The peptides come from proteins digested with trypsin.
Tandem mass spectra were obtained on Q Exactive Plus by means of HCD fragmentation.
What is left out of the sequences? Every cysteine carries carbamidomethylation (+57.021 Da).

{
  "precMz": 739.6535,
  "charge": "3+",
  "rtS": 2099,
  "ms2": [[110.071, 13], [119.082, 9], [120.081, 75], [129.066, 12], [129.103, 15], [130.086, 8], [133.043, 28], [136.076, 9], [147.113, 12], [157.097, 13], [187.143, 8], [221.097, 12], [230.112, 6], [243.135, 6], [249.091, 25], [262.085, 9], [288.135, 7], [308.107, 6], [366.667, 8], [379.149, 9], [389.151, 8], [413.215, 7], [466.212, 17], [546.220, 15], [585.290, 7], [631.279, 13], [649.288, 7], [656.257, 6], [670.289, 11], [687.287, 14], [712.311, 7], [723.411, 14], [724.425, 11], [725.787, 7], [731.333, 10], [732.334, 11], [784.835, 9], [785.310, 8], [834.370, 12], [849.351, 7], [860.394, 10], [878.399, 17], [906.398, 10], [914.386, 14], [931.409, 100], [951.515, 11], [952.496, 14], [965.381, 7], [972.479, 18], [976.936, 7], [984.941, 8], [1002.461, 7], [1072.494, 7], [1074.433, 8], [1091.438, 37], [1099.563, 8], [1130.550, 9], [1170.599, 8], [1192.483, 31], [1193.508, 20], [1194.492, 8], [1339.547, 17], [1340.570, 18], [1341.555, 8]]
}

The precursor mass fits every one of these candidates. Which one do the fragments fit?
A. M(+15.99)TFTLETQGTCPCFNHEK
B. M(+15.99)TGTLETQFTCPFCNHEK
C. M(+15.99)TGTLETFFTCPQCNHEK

B
Looking at matched b and y ions, we get 10 for A, 17 for B and 8 for C.

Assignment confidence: 0.99
Identified fragments: 147.11 is y1 +K | 413.22 is y3 +HE | 687.29 is y5 +CN | 834.37 is y6 +F | 931.41 is y7 +P | 466.21 is y7^2 | 1091.44 is y8 +C | 546.22 is y8^2 | 1192.48 is y9 +T | 1339.55 is y10 +F | 670.29 is y10^2 | 784.84 is y12^2 +TQ | 849.35 is y13^2 +E | 984.94 is y16^2 +GTL | 249.09 is b2 +M(+15.99)T | 649.29 is b6 | 878.40 is b8 +TQ | 129.10 is y1-18 | 130.09 is y1-17 | 914.39 is y7-17 | 1074.43 is y8-17 | 725.79 is y11-17^2 | 389.15 is b4-18 | 585.29 is b6-64 | 631.28 is b6-18 | 732.33 is b7-18 | 860.39 is b8-18 | 221.10 is a2 | 230.11 is internal TQ | 243.14 is internal LE | 262.09 is internal TC | 308.11 is internal FC | 656.26 is internal PFCNH | 785.31 is internal PFCNHE | 110.07 is Imm-H | 120.08 is Imm-F | 133.04 is Imm-C(cam)